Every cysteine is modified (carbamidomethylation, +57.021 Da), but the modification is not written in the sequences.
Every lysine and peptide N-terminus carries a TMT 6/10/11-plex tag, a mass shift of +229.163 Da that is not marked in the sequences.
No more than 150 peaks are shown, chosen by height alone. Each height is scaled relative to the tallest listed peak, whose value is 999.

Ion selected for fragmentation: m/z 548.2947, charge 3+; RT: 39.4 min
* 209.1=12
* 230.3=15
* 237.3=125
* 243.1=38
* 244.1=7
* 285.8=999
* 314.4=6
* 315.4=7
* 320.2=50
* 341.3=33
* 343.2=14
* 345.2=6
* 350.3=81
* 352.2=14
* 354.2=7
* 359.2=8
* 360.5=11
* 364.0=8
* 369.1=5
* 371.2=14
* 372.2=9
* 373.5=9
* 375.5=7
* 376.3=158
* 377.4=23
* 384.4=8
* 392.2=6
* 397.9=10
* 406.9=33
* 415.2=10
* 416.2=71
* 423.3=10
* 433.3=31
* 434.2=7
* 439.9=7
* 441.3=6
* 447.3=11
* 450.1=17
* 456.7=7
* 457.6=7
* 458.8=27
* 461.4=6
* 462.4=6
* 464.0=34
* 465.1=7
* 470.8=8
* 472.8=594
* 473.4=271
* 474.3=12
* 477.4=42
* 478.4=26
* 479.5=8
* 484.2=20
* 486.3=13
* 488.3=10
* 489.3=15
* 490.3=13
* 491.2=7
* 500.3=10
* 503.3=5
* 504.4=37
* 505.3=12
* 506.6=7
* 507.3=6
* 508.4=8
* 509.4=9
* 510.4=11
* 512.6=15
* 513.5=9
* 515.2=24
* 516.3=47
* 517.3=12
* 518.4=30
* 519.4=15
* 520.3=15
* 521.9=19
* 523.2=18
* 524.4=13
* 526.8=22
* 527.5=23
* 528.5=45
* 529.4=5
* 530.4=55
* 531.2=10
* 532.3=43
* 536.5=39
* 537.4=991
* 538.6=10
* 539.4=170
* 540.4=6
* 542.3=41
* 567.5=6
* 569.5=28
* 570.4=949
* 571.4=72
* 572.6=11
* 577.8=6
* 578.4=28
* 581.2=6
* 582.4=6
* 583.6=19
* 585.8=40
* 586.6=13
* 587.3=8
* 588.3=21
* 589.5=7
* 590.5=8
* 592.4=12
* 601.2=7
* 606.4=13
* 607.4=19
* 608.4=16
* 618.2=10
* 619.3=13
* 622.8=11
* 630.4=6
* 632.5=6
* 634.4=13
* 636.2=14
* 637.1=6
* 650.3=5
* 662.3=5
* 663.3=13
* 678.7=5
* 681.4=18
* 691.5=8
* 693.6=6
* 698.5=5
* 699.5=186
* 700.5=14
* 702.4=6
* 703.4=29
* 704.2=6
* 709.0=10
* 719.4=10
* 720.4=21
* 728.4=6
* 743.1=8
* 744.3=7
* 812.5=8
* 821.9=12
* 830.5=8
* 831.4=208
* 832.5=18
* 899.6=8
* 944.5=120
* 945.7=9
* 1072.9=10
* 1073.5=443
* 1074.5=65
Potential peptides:
1. GDDADQIEPPK - very strong, 99%
PTMs: only the fixed ones
Monoisotopic mass: 1641.8616 Da
Intensity explained: 75%
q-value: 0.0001
Precursor neutral mass: 1641.862 Da
Ions assigned: 376.3 [y(1)], 473.4 [y(2)], 237.3 [y(2)^2], 570.4 [y(3)], 285.8 [y(3)^2], 699.5 [y(4)], 350.3 [y(4)^2], 406.9 [y(5)^2], 588.3 [b(4)], 703.4 [b(5)], 831.4 [b(6)], 416.2 [b(6)^2], 944.5 [b(7)], 472.8 [b(7)^2], 1073.5 [b(8)], 537.4 [b(8)^2], 585.8 [b(9)^2], 464.0 [b(7)-H2O^2], 377.4 [y(1) 13C], 474.3 [y(2) 13C], 571.4 [y(3) 13C], 589.5 [b(4) 13C], 700.5 [y(4) 13C], 704.2 [b(5) 13C], 832.5 [b(6) 13C], 1074.5 [b(8) 13C]

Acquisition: In terms of species, the sample is from Homo sapiens. Recorded for this sample: run type: fraction series; strain: Jurkat; material: cells; health: T-cell acute lymphoblastic leukemia cell line; time: 4 hours; tmt channels: vehicle (DMSO) x3, ALV1 1 µM, ALV2 1 µM; fraction: 11. The protein sample was treated with trypsin for digestion. Fragment spectra were generated by CID and measured on Orbitrap Fusion Lumos. Fragment m/z values are accurate only to about 0.5.